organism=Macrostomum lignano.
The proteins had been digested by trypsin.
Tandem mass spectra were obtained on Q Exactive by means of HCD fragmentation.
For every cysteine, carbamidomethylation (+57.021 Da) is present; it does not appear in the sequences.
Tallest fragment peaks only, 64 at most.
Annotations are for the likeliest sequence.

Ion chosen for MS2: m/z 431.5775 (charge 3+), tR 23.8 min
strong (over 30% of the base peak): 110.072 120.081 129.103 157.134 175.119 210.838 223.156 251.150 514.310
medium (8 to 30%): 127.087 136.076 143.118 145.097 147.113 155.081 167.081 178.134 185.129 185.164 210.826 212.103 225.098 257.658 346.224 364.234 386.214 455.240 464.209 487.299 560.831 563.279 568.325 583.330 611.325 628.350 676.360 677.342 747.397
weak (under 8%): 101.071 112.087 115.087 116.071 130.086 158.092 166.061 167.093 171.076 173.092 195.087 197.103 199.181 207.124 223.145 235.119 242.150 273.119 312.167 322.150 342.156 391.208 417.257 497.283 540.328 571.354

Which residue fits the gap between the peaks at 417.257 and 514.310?
Spacing 97.053 -> proline (P), residue mass 97.053.

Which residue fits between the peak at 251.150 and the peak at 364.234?
The gap amounts to 113.084; the matching residue is leucine or isoleucine (L/I) at residue mass 113.084.

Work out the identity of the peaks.
imm(H) = 110.072 | imm(R-NH3) = 112.087 | imm(F) = 120.081 | GP-CO internal = 127.087 | y1-H2O = 129.103 | y1-NH3 = 130.086 | y1 = 147.113 | GP internal = 155.081 | PN internal = 212.103 | a2 = 223.156 | b2 = 251.150 | y4++ = 257.658 | b3-H2O = 346.224 | b3 = 364.234 | y3 = 417.257 | y4-NH3 = 497.283 | y4 = 514.310 | a5 = 540.328 | b5 = 568.325 | y5-NH3 = 611.325 | y5 = 628.350

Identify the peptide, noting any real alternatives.
HILFGPNPNRK
Certainty: very high, 99%

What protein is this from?
V-type proton ATPase subunit E (BOX15_Mlig015328g1, A0A267E4G6), residues 225 to 235 (other genes whose proteins hold it: 3).

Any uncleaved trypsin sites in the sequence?
Cleavage was missed after R10, for a total of 1.

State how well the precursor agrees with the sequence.
Calculated m/z: 431.5789; error: -3.3 ppm.